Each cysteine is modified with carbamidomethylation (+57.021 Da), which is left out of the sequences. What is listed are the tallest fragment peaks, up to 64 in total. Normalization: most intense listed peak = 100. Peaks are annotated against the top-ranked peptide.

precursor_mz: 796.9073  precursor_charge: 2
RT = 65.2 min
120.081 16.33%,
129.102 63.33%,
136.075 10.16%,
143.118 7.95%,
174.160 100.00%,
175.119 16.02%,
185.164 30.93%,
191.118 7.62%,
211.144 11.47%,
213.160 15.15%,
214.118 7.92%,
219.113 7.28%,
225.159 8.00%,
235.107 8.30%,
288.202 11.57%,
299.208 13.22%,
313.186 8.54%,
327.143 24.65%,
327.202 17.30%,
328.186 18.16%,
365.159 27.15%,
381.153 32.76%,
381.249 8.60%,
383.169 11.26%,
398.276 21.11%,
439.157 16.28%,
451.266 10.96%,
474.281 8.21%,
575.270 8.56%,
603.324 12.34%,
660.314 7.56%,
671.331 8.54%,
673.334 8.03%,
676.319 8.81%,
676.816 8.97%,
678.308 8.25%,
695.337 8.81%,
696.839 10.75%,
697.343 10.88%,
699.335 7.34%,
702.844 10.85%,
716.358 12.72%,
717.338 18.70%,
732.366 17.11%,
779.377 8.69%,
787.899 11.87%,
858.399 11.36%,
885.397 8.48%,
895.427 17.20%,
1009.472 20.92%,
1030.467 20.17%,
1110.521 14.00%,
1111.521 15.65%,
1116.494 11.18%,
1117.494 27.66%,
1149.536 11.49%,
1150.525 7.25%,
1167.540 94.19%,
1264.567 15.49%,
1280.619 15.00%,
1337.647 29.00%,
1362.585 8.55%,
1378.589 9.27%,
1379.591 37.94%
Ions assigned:
y1+: 175.119
y2+: 288.202
y3+: 474.281
y4+: 603.324
y5+: 732.366
y6+: 895.427
y7+: 1009.472
y8+: 1110.521
y9+: 1167.540
y10+: 1280.619
y11+: 1337.647
b4+: 313.186
y9-H2O+: 1149.536
y9-NH3+: 1150.525
y9-H2O++: 575.270
a2+: 129.102
prec-H2O++: 787.899
int(GVG): 214.118
int(GVGL): 327.202
imm. Y: 136.075
y8+ 13C: 1111.521
Plausible peptides:
  VGVGLGTNYEEWLR (99%)
Formula: C72H109N19O22; Theoretical neutral mass: 1591.7995 Da; Matched intensity: 38%; Cleavages seen: 11 of 13; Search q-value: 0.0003; Measured neutral mass: 1591.800 Da

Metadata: Protease for the digest: trypsin. Instrument of acquisition: Q Exactive HF.